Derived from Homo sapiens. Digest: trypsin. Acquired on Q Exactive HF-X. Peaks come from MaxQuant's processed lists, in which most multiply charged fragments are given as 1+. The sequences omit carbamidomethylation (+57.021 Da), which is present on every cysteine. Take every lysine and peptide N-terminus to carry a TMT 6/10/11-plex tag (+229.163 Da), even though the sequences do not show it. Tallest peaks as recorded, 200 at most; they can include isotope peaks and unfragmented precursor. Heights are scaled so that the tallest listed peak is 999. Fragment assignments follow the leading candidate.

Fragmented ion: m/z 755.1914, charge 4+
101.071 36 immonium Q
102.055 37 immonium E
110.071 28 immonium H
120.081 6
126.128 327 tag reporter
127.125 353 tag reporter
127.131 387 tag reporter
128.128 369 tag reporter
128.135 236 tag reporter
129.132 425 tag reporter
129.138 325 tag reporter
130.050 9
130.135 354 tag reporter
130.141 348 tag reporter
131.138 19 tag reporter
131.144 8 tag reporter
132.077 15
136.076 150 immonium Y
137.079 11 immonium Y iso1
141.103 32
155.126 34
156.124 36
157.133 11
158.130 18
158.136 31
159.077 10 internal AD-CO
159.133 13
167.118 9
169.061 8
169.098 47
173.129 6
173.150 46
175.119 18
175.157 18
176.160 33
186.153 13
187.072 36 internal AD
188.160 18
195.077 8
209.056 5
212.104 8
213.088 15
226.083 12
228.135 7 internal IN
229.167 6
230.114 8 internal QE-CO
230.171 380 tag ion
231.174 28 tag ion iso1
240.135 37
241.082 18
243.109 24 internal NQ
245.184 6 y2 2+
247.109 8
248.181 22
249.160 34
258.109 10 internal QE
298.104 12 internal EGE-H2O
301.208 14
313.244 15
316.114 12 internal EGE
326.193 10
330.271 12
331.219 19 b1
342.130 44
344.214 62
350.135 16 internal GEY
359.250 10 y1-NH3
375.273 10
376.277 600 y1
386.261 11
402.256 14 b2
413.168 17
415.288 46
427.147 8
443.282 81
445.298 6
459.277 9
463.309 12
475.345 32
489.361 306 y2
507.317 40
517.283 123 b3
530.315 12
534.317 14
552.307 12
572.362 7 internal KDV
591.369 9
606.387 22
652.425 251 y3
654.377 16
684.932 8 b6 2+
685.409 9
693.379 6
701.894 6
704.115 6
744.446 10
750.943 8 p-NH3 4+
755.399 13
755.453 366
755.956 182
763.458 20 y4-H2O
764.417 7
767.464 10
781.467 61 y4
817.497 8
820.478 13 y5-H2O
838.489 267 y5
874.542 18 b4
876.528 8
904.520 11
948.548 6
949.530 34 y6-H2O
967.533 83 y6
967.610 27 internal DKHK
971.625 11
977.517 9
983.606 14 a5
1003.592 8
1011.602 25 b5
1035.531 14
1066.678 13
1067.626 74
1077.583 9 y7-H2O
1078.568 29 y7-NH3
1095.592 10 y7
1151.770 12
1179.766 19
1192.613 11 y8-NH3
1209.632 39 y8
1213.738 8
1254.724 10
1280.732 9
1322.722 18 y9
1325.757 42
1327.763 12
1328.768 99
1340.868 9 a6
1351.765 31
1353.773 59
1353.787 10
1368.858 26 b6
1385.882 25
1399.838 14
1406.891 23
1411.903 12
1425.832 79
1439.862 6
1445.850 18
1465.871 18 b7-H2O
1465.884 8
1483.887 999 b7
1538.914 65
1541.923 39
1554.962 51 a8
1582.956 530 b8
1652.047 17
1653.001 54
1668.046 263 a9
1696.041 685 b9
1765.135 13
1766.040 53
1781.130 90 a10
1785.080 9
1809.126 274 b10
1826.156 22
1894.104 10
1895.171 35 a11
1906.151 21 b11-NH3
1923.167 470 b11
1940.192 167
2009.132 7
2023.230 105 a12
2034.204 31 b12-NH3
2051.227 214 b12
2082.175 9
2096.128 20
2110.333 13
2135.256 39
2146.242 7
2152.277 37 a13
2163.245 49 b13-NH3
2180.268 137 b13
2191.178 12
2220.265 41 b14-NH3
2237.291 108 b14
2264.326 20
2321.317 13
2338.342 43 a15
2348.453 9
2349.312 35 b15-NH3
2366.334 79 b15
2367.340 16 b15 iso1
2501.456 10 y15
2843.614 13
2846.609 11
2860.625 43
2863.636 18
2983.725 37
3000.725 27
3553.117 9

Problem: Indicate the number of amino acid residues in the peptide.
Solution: The peptide has 18 residues.

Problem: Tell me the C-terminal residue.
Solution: Lysine, symbol K.

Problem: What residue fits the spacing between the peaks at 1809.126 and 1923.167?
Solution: The spacing of 114.041 matches asparagine (N), whose residue mass is 114.043.

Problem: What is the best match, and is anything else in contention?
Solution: TADKHKDVIINQEGEYIK, very high, 99%

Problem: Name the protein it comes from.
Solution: Echinoderm microtubule-associated protein-like 4 (EML4, Q9HC35), residues 211 to 228.

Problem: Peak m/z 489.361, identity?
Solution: Peak m/z 489.361 -> y2: the last 2 residues (IK), charge 1+.

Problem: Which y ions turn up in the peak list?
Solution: y1, y2, y3, y4, y5, y6, y7, y8, y9 and y15.

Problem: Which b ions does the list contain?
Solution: b1, b2, b3, b4, b5, b6, b7, b8, b9, b10, b11, b12, b13, b14 and b15.